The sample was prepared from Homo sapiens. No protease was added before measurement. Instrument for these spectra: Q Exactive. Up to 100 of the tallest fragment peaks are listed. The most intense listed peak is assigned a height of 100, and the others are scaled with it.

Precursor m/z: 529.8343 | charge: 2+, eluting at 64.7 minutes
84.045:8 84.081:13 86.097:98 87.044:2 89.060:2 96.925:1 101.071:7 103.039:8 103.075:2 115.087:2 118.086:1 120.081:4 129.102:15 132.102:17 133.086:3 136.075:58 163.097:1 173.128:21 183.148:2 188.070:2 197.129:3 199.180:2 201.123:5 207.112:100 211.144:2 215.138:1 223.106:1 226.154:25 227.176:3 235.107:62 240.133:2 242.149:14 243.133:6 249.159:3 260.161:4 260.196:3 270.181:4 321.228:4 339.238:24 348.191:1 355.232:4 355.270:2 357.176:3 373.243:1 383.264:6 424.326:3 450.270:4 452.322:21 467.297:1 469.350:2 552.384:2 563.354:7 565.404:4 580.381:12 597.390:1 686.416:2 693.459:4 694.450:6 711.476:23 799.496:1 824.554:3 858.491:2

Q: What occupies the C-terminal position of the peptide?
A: Leucine or isoleucine (L/I).

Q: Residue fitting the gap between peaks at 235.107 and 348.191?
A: The gap is 113.084, which matches leucine or isoleucine (L/I), residue mass 113.084.

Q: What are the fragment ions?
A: y1 = 132.102 | y2 = 260.161 | y3 = 373.243 | y6 = 711.476 | y7 = 824.554 | b2 = 235.107 | b3 = 348.191 | b6 = 686.416 | y2-H2O = 242.149 | y2-NH3 = 243.133 | y3-H2O = 355.232 | y5-NH3 = 597.390 | y6-NH3 = 694.450 | a2 = 207.112 | internal-LP-CO = 183.148 | internal-IL-CO = 199.180 | internal-LP = 211.144 | internal-PK = 226.154 | internal-IL = 227.176 | internal-LPK = 339.238 | internal-KIL = 355.270 | internal-LPKI = 452.322 | internal-PKILQ = 580.381 | immonium Q-NH3 = 84.045 | immonium K-NH3 = 84.081 | immonium L/I = 86.097 | immonium Q = 101.071 | immonium Y = 136.075

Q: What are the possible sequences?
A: AYLPKILQI
Probability: 85%
Competing matches: AYIPKLLQL [10%]
These differ only by I and L, which have the same mass.

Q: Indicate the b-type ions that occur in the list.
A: b2, b3 and b6.

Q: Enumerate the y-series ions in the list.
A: y1, y2, y3, y6 and y7.

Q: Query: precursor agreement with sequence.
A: The m/z calculates to 529.8341, so the error is +0.5 ppm.

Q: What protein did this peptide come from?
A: Small subunit processome component 20 homolog (UTP20, O75691), residues 1114 to 1122 (other genes whose proteins hold it: 1).